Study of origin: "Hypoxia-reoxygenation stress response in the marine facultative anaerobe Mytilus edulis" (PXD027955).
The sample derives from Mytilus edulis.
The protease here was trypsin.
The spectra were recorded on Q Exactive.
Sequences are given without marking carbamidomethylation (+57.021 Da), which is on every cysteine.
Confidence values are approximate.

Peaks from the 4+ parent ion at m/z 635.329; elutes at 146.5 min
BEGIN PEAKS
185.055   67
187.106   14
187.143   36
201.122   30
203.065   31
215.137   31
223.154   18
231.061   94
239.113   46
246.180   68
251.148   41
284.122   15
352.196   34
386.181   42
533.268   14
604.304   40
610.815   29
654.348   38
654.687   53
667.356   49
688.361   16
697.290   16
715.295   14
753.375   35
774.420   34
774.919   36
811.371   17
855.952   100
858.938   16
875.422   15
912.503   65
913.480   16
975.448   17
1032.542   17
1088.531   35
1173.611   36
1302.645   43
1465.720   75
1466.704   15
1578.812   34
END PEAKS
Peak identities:
203.07	a2
231.06	b2
246.18	y2
352.20	int. THL
386.18	int. FTH
610.82	y10++
654.35	y16+++
654.69	y16+++ isotope
667.36	y11++
697.29	b6-H2O
715.30	b6
753.38	y6
774.42	y13++
774.92	y13++ isotope
855.95	y14++
912.50	y15++
Sequence: DDVFTHLYTLIVRPDNTYEVK [90%]
PTMs: none | Elemental formula: C116H176N28O36 | Theoretical neutral mass: 2537.2802 Da | Share of listed intensity explained: 51% | Backbone bonds with an ion: 9 of 20 | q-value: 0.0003 | Observed mass: 2537.287 Da